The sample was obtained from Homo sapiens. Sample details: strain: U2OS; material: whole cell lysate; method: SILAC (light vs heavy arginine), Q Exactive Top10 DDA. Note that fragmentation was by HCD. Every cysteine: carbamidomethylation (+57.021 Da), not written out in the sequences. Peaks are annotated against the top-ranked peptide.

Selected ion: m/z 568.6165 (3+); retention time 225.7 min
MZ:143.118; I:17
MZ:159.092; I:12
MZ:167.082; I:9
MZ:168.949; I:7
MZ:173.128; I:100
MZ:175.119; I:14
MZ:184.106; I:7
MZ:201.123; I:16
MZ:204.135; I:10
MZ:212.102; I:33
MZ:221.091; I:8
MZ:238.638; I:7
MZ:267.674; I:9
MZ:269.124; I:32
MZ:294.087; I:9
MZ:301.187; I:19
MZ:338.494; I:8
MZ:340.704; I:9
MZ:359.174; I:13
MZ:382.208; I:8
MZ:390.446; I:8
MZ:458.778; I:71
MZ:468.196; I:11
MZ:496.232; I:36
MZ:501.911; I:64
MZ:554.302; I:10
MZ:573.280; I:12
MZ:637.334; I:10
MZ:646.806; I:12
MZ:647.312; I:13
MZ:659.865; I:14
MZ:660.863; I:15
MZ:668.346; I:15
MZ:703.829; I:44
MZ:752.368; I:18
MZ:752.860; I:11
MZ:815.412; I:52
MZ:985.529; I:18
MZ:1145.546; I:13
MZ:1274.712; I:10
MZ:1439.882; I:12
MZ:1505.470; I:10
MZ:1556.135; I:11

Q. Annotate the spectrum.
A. 175.119 is y1 +R; 554.302 is y4 +HLE; 668.346 is y5 +N; 815.412 is y6 +F; 985.529 is y8 +GI; 1145.546 is y9 +C; 573.280 is y9²⁺; 646.806 is y10²⁺ +F; 703.829 is y11²⁺ +N; 752.368 is y12²⁺ +P; 501.911 is y12³⁺; 201.123 is b2 +SL; 173.128 is a2; 359.174 is int PNF; 647.312 is y10²⁺ M+1

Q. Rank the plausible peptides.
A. SLPNFCGIFNHLER, 0.99